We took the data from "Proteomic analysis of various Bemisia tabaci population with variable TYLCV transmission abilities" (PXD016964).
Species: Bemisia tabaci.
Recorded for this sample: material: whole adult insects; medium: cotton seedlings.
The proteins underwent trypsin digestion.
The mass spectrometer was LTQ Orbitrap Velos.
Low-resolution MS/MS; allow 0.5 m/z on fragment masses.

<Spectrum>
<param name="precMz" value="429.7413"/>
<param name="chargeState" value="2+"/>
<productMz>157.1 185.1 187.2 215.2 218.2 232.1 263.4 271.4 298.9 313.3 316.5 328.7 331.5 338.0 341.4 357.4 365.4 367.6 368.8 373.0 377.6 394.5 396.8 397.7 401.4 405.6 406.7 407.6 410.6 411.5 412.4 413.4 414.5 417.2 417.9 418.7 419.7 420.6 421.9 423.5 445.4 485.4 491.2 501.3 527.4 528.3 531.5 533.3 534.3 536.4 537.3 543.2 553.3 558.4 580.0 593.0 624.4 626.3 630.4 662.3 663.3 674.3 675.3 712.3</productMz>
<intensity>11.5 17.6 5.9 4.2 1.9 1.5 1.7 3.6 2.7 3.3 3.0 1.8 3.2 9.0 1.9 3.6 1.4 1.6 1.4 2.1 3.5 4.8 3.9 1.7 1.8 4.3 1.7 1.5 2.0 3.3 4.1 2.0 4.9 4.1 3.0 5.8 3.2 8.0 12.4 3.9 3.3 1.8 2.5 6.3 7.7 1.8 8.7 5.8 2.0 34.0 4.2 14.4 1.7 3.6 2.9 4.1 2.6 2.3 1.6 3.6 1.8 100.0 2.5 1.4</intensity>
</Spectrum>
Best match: ALMEPVAK (confident)
Formula: C38H67N9O11S
Mass error: -0.0 ppm
Bond coverage: 3 of 7
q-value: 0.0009
Observed mass: 857.468 Da
Order taken from the database: A1-L2, P5-K8
Labelled peaks:
543.2	y5
674.3	y6
338.0	y6++
185.1	b2
445.4	b4
157.1	a2
675.3	y6 13C